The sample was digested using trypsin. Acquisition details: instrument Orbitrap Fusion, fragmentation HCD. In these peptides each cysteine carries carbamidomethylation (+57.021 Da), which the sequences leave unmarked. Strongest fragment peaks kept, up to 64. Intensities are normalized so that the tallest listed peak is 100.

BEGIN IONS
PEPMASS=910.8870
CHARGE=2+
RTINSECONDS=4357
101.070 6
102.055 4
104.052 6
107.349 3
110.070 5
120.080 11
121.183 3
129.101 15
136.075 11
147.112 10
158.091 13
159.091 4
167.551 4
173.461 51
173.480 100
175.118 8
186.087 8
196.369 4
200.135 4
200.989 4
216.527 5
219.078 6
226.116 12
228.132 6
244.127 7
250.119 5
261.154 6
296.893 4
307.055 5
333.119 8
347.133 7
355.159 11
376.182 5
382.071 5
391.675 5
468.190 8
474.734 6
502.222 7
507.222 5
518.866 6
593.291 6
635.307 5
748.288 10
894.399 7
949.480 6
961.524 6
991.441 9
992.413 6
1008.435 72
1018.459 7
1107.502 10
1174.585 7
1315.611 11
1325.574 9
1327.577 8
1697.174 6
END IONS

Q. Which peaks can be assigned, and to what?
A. 147.112 y(1); 261.154 y(2); 376.182 y(3); 507.222 y(4); 1008.435 y(8); 1107.502 y(9); 1325.574 y(11); 219.078 b(2); 333.119 b(3); 129.101 y(1)-H2O; 244.127 y(2)-NH3; 355.159 int. PQE; 502.222 int. PQEF; 748.288 int. PQEFMD; 101.070 Q immonium; 102.055 E immonium; 104.052 M immonium; 120.080 F immonium; 136.075 Y immonium

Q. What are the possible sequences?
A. {"MSNYSMVPQEFMDNK": "99%"}